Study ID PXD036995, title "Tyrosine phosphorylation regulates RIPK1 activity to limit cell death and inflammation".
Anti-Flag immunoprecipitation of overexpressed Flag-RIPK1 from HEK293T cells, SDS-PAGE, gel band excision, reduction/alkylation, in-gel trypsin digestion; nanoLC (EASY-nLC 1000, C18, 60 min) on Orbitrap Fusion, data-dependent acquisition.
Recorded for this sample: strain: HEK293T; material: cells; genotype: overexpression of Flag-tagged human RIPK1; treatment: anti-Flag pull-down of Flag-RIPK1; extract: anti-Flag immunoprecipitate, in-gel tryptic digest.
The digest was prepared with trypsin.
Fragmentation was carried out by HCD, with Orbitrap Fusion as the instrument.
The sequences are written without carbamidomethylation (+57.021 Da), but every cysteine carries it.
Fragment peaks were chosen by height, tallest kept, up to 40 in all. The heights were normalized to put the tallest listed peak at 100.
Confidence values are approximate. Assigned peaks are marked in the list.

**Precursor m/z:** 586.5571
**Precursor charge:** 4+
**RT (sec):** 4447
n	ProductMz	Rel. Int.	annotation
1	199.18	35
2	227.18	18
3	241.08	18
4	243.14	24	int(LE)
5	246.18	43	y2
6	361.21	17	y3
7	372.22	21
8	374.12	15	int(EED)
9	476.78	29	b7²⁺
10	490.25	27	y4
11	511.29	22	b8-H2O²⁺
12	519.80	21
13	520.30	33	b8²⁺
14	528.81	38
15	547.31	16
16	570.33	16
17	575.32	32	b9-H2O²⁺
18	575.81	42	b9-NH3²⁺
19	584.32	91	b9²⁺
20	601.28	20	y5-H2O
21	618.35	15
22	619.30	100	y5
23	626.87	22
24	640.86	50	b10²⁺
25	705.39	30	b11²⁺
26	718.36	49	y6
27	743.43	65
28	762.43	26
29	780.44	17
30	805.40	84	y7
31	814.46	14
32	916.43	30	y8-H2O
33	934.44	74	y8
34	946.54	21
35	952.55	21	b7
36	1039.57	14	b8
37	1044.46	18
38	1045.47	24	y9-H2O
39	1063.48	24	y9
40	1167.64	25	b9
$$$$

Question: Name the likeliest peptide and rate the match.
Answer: KFRPFYLSQLEESVEEDVK (0.99)